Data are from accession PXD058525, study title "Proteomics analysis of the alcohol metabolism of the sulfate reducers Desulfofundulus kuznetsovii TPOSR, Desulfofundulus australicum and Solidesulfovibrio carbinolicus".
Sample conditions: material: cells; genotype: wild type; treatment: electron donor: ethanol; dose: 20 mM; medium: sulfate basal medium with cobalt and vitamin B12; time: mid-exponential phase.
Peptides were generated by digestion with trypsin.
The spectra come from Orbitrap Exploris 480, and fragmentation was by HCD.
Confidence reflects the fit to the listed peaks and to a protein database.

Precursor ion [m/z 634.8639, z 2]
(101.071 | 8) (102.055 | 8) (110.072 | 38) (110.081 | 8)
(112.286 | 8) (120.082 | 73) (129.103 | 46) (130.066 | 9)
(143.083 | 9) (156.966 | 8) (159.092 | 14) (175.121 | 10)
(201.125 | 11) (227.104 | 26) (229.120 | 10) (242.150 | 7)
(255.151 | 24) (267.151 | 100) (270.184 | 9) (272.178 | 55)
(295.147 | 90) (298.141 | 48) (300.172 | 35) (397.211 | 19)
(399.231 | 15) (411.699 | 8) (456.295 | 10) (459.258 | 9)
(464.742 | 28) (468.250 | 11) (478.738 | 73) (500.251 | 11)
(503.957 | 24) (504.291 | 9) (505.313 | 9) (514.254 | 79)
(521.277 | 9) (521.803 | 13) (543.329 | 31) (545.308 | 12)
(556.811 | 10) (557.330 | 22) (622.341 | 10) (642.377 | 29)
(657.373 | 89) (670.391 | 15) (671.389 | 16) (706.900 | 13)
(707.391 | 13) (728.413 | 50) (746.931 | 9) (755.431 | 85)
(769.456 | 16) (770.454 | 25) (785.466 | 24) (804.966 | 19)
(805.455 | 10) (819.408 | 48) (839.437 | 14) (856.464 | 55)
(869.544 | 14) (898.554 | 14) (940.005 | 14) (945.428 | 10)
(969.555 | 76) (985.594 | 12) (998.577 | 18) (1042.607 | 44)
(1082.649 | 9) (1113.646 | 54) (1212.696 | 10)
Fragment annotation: 101.07: imm(Q), 159.09: imm(W), 175.12: y1+, 272.18: a2+, 300.17: b2+, 543.33: y5+, 657.37: y6+, 728.41: y7+, 805.46: b7-H2O+, 839.44: y8-NH3+, 856.46: y8+, 969.56: y9+, 1082.65: y10+
ID: WLLQANPALSR (secure, 99%)
Mods: none; Precursor mass error: +7.5 ppm; Bonds covered: 7 of 10; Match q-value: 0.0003; Source protein: Alpha-1,4 glucan phosphorylase (C3Y92_00230, A0A4V0YQB8); Location: 475-485; Measured neutral mass: 1267.713 Da; Residues whose order the peaks leave open: P7-S10
Likely also present: FFVPEAVAGSLKPGQSIR (3+), giving 295.15: b2+, 785.47: y7+, 898.55: y8+, 1042.61: y10+, 1113.65: y11+